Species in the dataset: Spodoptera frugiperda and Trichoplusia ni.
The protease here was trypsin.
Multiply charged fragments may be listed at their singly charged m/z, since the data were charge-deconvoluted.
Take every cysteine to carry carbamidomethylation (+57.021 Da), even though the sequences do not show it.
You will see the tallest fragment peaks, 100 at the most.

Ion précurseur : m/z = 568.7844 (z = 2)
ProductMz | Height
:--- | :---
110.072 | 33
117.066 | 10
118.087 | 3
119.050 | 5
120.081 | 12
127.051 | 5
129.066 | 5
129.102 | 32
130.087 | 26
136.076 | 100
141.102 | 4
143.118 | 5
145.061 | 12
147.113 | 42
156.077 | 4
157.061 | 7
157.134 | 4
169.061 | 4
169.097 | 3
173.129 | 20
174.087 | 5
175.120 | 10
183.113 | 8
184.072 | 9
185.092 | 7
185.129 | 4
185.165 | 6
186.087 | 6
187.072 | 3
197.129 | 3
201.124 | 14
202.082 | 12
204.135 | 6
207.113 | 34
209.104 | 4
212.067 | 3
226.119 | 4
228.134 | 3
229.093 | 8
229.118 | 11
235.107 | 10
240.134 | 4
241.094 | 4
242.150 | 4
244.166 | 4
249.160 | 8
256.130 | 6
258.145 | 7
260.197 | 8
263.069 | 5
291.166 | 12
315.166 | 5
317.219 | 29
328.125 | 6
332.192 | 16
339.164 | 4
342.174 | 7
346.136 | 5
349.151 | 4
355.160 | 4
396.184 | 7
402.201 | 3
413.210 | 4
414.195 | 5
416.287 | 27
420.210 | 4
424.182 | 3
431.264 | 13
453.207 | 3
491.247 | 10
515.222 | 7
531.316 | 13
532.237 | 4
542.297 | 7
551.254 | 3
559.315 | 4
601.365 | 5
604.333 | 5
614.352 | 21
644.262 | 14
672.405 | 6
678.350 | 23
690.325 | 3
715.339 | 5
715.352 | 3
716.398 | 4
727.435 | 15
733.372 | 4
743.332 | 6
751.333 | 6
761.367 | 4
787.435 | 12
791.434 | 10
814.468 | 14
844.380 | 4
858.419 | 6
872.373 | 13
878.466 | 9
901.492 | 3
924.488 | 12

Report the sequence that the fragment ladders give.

Precursor m/z 568.7844 at 2+ works out to 1135.554 Da neutral mass.

In the y series, reading runs from the C-terminus and begins at water plus a proton (19.018):
y1 147.113: +128.095 = K
y2 260.197: +113.084 = L/I
y3 317.219: +57.022 = G
y4 416.287: +99.068 = V
y5 531.316: +115.029 = D
y6 678.350: +147.034 = M(+15.99)
y7 791.434: +113.084 = L/I
y8 878.466: +87.032 = S
The gap from the last y ion to the whole peptide (MH+) is 258.10, which corresponds to tentatively E + E

The b-ion series, read from the N-terminus, with a start of 1.007 (one proton):
b2 145.061: +144.054 = possibly G + S (order not shown)
b4 346.136: +201.075 = possibly N + S (order not shown)

The complement of y 878.466 lies 114.04 from b 145.061: N

Result: (144.054 Da)NSLM[+15.9949]DVGLK, incomplete where a mass is shown. L is written for L/I.

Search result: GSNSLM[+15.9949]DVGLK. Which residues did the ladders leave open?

144.054 Da is GS, whose residues add up to 144.053.
Peptide mass: 1135.554 Da (calculated).

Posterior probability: 0.99
Assigned peaks: 117.07 -> a2+ | 127.05 -> b2-H2O+ | 129.10 -> y1-H2O+ | 130.09 -> y1-NH3+ | 145.06 -> b2+ | 147.11 -> y1+ | 241.09 -> b3-H2O+ | 260.20 -> y2+ | 315.17 -> internal NSL | 317.22 -> y3+ | 328.13 -> b4-H2O+ | 346.14 -> b4+ | 402.20 -> internal SNSL | 416.29 -> y4+ | 531.32 -> y5+ | 614.35 -> y6-CH4SO+ | 678.35 -> y6+ | 727.44 -> y7-CH4SO+ | 791.43 -> y7+ | 814.47 -> y8-CH4SO+ | 878.47 -> y8+